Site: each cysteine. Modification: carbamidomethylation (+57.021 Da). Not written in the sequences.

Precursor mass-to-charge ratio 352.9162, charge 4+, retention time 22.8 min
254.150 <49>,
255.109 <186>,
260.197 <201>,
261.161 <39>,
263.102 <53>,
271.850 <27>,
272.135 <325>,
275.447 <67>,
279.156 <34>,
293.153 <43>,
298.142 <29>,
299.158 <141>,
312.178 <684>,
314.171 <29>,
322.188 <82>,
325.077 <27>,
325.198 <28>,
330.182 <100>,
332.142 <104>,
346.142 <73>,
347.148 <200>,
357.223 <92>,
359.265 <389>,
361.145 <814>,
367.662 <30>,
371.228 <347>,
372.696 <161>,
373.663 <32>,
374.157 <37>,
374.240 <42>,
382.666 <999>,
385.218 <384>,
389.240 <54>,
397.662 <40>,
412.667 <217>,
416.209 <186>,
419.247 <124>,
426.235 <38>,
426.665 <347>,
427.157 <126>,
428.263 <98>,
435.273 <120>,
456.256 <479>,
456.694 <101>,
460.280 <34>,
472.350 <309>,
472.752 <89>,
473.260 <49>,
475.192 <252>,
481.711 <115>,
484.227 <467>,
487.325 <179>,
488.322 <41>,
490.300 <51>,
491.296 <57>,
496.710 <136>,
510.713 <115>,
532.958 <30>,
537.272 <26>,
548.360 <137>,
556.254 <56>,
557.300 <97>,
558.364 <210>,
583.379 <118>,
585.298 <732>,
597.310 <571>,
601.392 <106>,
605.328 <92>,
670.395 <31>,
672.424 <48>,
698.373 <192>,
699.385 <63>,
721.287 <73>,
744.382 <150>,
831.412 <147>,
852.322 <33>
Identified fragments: 260.197 [y2 +LK], 389.240 [y3 +E], 460.280 [y4 +A], 456.694 [y8(2+)], 426.235 [b4], 721.287 [b7 +AGE[+37.9469]], 852.322 [b8 +M], 371.228 [y3-H2O], 537.272 [b6-NH3]
Hits:
1. SPQLAGEMPAELK + a calcium ion in place of two protons (+37.947 Da) (site open) (confidence 40%)

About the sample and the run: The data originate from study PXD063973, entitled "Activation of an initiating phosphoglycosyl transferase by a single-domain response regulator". Sample origin: Myxococcus xanthus DK 1622. Protease for the digest: trypsin. The peptide ions were fragmented by HCD; the mass spectrometer was Orbitrap Exploris 480.